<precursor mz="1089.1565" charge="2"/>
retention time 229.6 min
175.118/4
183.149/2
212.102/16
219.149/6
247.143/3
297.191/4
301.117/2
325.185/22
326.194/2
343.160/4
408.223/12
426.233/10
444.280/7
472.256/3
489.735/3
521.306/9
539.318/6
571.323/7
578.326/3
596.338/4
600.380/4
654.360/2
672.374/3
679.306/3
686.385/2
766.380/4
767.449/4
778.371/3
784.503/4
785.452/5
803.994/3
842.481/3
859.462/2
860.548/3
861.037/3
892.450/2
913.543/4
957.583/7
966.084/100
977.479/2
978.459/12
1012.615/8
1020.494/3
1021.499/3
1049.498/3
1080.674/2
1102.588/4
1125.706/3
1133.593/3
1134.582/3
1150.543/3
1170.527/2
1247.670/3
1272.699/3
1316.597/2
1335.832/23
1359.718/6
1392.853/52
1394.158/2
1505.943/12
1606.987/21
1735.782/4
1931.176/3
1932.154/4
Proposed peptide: FVPNITIGPLIVDAIRPLTK
Chance of being right: 0.90
Explained intensity: 69%
Cleavages seen: 9 of 19
Measured neutral mass: 2176.298 Da
Residues the ladder does not order: F1-V2, P3-N4, P9-L10, D13-K20
Fragment assignments:
175.118/4 = ?
183.149/2 = ?
212.102/16 = int PN
219.149/6 = a2
247.143/3 = b2
297.191/4 = ?
301.117/2 = ?
325.185/22 = int PNI
326.194/2 = ?
343.160/4 = ?
408.223/12 = ?
426.233/10 = int PNIT
444.280/7 = ?
472.256/3 = ?
489.735/3 = ?
521.306/9 = ?
539.318/6 = int PNITI
571.323/7 = b5
578.326/3 = ?
596.338/4 = int PNITIG
600.380/4 = ?
654.360/2 = b6-18
672.374/3 = b6
679.306/3 = ?
686.385/2 = ?
766.380/4 = ?
767.449/4 = b7-18
778.371/3 = ?
784.503/4 = ?
785.452/5 = b7
803.994/3 = y15^2+
842.481/3 = b8
859.462/2 = ?
860.548/3 = y16^2+
861.037/3 = ?
892.450/2 = ?
913.543/4 = y8
957.583/7 = y18-17^2+
966.084/100 = y18^2+
977.479/2 = ?
978.459/12 = ?
1012.615/8 = y9
1020.494/3 = ?
1021.499/3 = ?
1049.498/3 = ?
1080.674/2 = ?
1102.588/4 = ?
1125.706/3 = y10
1133.593/3 = ?
1134.582/3 = ?
1150.543/3 = ?
1170.527/2 = ?
1247.670/3 = ?
1272.699/3 = ?
1316.597/2 = ?
1335.832/23 = y12
1359.718/6 = ?
1392.853/52 = y13
1394.158/2 = ?
1505.943/12 = y14
1606.987/21 = y15
1735.782/4 = ?
1931.176/3 = y18
1932.154/4 = ?

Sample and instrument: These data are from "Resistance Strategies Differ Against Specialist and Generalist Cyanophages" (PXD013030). Sample conditions: organism: Synechococcus; treatment: cyanophage infection. Digestion protease: trypsin. Acquisition details: instrument Q Exactive, fragmentation HCD.